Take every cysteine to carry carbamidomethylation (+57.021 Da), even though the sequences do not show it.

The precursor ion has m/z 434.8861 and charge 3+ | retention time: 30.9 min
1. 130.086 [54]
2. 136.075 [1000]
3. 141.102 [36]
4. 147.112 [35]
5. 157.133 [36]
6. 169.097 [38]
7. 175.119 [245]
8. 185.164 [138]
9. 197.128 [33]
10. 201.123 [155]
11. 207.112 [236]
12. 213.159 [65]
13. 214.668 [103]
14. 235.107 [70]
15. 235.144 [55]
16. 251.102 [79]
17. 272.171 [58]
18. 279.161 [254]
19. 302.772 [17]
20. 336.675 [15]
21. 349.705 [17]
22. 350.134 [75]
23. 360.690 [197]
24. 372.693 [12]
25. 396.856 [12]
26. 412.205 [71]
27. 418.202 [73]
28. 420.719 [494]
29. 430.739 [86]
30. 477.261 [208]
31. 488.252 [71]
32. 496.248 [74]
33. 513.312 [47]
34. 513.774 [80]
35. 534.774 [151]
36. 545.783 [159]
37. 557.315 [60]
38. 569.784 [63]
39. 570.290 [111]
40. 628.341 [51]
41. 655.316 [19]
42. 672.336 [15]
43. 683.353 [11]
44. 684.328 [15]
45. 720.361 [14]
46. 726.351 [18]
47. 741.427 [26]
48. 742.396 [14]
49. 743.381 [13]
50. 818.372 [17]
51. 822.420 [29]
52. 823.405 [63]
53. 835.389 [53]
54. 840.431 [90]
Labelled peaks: [(136.075, "Imm-Y"), (141.102, "int PA-CO"), (169.097, "int PA"), (175.119, "y1+"), (207.112, "a2+"), (235.107, "b2+"), (272.171, "y2+"), (279.161, "y4++"), (336.675, "y5++"), (350.134, "b3+"), (412.205, "y7-NH3++"), (420.719, "y7++"), (477.261, "y8++"), (534.774, "y9++"), (557.315, "y4+"), (570.290, "y10++"), (655.316, "y5-NH3+"), (672.336, "y5+"), (726.351, "y6-NH3+"), (743.381, "y6+"), (822.420, "y7-H2O+"), (823.405, "y7-NH3+"), (840.431, "y7+")]
Best candidate: YADIPAN(+0.98)ERPR - high, 99%
Elemental formula: C56H87N17O19
Explained intensity: 64%
Bond coverage: 9 of 10

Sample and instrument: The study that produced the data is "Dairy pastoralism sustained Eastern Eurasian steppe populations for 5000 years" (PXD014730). Conditions of this sample: organism: Homo sapiens (ancient); material: dental calculus; extract: demineralized, SP3 protein extraction. Cleavage enzyme: trypsin. Spectra from Q Exactive.